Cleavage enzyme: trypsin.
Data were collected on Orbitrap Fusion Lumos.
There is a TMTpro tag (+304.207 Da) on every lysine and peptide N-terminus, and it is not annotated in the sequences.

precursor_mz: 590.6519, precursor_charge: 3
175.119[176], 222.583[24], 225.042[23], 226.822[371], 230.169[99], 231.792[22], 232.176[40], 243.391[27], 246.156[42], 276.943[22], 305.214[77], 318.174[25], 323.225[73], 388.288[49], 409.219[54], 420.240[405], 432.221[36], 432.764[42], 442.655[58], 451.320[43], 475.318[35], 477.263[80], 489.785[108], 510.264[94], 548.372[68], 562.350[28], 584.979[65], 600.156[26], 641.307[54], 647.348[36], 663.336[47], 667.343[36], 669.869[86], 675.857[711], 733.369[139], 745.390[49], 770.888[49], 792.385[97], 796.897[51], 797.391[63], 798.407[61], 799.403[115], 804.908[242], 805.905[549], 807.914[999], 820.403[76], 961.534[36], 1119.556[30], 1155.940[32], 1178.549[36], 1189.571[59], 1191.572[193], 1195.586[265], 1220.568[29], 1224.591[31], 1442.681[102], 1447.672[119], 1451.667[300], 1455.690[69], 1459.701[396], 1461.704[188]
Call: N(+0.98)GWENKQER (almost certain)
Mods: deamidation on N1
Theoretical neutral mass: 1768.9353 Da
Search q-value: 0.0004
Labelled peaks: y1 175.119, whole tag 305.214, b1 420.240, y3 432.221, y4^2 432.764, b2 477.263, y5^2 489.785, precursor-NH3^3 584.979, y7^2 647.348, b3 663.336, y8-NH3^2 667.343, b6^2 669.869, y8^2 675.857, b4 792.385, y5-NH3 961.534